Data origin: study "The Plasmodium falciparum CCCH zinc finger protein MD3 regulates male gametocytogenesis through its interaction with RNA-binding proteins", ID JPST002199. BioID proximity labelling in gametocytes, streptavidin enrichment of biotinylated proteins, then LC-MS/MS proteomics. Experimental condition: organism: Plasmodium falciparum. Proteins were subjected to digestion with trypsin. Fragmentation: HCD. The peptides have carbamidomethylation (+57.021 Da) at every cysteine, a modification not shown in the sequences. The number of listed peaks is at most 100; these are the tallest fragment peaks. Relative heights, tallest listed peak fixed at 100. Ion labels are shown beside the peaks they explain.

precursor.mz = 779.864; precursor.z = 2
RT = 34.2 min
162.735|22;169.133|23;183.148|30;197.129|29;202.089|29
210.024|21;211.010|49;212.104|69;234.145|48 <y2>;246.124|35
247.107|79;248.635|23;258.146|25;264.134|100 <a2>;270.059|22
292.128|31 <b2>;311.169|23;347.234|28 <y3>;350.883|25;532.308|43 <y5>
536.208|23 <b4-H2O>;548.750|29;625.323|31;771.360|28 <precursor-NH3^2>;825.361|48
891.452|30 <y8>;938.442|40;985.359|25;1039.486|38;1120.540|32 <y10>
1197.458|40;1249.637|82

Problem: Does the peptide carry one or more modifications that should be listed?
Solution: The answer is no.

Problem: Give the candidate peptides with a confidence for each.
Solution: QYFDNIDMNALSK [99%]

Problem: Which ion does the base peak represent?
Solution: m/z 264.134 is labelled a2, which refers to the first 2 residues (QY), charge 1+, minus CO.

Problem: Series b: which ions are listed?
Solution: b2.

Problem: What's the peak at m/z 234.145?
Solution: m/z 234.145 = y2; the last 2 residues (SK), charge 1+.

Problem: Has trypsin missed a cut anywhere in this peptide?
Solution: There are none.